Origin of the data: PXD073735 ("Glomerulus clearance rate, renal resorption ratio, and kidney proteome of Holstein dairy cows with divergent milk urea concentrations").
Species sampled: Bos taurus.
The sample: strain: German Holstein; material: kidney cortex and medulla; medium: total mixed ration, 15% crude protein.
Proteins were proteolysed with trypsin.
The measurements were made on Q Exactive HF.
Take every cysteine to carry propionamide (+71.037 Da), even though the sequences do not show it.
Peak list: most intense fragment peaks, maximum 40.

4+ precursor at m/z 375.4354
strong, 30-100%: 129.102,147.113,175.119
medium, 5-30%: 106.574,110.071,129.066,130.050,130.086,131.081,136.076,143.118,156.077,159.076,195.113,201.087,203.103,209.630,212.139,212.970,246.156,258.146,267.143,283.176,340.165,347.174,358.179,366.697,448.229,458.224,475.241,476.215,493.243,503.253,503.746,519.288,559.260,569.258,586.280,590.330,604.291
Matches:
* KM(+15.99)AEQYKEQAEK (90%)
Modifications: oxidation on M2 | Formula: C63H103N17O23S | Precursor mass error: -0.6 ppm | Bonds covered: 5 of 11 | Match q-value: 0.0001 | Measured neutral mass: 1497.712 Da | Residues the ladder does not order: K1-A3, Q5-Y6, E8-E11
Labelled peaks: 147.113 y1, 604.291 y5, 366.697 y6++, 347.174 b3, 476.215 b4, 129.102 y1-H2O, 130.086 y1-NH3, 258.146 y2-H2O, 458.224 y4-NH3, 586.280 y5-H2O, 358.179 y6-NH3++, 503.253 y8-H2O++, 212.139 b2-CH4SO, 283.176 b3-CH4SO, 136.076 imm. Y